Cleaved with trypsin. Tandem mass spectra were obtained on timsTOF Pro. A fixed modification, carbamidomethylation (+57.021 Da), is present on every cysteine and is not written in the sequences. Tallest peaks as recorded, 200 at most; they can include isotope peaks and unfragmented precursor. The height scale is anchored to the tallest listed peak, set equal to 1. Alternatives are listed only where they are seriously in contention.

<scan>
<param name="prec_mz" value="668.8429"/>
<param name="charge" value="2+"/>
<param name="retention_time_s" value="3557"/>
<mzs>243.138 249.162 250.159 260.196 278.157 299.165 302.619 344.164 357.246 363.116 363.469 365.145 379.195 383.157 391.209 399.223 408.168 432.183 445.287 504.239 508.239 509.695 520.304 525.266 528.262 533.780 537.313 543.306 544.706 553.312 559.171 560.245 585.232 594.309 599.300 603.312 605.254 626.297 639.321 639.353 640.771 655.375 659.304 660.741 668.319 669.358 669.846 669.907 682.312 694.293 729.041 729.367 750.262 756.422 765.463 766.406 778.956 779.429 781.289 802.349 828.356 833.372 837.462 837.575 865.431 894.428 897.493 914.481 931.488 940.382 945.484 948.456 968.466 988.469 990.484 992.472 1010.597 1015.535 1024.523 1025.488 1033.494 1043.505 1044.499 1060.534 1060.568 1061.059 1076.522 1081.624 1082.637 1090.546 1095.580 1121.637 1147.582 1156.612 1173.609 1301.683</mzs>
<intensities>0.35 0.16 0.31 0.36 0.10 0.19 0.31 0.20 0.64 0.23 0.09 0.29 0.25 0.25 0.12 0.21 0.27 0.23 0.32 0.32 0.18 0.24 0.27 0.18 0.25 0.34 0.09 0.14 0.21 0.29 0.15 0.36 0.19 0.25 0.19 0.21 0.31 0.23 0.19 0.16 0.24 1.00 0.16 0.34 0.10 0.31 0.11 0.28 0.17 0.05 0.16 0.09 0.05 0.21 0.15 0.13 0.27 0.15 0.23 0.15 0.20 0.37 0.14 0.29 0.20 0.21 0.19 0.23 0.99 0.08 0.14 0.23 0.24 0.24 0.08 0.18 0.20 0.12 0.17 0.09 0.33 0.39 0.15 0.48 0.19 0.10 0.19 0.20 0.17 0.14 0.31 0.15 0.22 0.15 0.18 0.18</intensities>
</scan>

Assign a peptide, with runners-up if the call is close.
{"YLEFEPNSPLK": "99%"}

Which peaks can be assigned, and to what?
655.375 y6 | 931.488 y8 | 357.246 y3 | 1060.534 y9 | 1043.505 y9-NH3 | 260.196 y2 | 1173.609 y10 | 682.312 b5 | 249.162 a2 | 1044.499 y9-NH3 M+1 | 766.406 y7-H2O

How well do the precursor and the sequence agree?
The error is +0.1 ppm relative to the theoretical m/z of 668.8428.

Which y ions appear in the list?
y2, y3, y6, y8, y9 and y10.

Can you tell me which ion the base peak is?
The annotation at m/z 655.375 is y6, which stands for the last 6 residues (PNSPLK), charge 1+.

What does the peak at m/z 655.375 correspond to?
m/z 655.375, ion y6, the last 6 residues (PNSPLK), charge 1+.